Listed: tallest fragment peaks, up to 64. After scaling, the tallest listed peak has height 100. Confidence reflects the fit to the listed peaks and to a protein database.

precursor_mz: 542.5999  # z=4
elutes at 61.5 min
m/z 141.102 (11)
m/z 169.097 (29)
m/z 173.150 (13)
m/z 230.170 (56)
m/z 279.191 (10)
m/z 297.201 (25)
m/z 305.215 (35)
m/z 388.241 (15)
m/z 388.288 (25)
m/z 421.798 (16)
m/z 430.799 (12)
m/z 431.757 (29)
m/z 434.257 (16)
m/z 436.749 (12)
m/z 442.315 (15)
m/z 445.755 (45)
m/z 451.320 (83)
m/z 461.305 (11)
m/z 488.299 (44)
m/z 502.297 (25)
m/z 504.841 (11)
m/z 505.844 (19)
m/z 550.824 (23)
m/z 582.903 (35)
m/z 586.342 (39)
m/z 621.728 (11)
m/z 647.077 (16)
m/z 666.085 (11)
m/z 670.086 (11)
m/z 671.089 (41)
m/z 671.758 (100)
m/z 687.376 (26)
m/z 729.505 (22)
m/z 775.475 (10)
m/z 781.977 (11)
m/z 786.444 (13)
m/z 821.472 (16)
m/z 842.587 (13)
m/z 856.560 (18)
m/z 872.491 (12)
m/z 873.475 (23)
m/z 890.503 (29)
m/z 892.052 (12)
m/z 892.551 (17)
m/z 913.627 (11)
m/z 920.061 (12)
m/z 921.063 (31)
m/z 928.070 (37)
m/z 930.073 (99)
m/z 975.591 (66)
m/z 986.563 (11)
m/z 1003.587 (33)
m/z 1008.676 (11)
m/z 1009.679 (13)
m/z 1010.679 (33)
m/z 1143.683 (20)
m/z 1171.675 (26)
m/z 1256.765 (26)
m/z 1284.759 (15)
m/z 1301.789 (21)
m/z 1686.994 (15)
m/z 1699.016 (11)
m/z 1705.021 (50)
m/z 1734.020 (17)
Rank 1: [+304.2071]-ERGGVSLPALK[+304.2071]K[+304.2071]
Probability: 99%
Runners-up: none found
Formula: C79[13C]21H174N20[15N]6O25 | Mass error: +1.6 ppm | Matched intensity: 39% | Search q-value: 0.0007 | Observed mass: 2166.370 Da | Stretches of unproven order: R2-S6
Explained peaks: 305.215 (cleaved tag); 434.257 (b1); 436.749 (b6-H2O++); 442.315 (y2++); 445.755 (b6++); 451.320 (y1); 502.297 (b7++); 550.824 (b8++); 582.903 (y5++); 586.342 (b9++); 687.376 (b4-NH3); 786.444 (b5-NH3); 872.491 (b6-H2O); 873.475 (b6-NH3); 890.503 (b6); 975.591 (a7); 986.563 (b7-NH3); 1003.587 (b7); 1143.683 (a9); 1171.675 (b9); 1256.765 (a10); 1284.759 (b10)

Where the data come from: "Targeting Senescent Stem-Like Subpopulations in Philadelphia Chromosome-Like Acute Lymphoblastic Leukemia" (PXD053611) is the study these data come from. Source species: Mus musculus. Sample conditions: run type: fraction series; material: leukemia cells from xenograft; health: CRLF2-rearranged Ph-like B-cell acute lymphoblastic leukemia; treatment: ruxolitinib in vivo; extract: TiO2 phosphopeptide enrichment; mixed channels: ruxolitinib 0, 3, 7, 28, 56 days in two xenograft models; fraction: 3. Digestion was done with trypsin. Fragmentation was carried out by HCD, with Q Exactive HF as the instrument.